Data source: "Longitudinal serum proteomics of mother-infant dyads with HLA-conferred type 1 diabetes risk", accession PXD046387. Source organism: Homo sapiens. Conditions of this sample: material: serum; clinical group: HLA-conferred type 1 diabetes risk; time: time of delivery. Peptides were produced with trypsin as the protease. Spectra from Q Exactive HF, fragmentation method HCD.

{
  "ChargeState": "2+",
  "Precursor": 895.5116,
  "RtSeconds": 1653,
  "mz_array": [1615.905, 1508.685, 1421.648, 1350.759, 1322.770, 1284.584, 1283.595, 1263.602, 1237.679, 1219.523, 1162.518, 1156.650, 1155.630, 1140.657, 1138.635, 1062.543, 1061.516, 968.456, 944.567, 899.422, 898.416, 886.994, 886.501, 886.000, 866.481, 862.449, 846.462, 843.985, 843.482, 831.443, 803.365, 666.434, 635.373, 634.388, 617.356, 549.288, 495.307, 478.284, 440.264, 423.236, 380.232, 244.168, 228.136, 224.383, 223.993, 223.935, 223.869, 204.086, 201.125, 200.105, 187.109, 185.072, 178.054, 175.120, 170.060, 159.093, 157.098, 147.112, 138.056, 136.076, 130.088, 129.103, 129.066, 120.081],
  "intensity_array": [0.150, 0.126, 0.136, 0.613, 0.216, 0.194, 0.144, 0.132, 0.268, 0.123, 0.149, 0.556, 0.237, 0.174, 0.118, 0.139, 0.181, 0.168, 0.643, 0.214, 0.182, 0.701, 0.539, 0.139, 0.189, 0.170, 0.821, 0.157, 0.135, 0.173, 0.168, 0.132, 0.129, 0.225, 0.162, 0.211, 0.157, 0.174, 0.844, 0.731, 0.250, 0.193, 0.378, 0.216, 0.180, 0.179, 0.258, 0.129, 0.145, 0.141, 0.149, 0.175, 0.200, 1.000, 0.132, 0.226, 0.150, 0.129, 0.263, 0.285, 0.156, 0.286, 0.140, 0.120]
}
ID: unassigned
Measured neutral mass: 1789.009 Da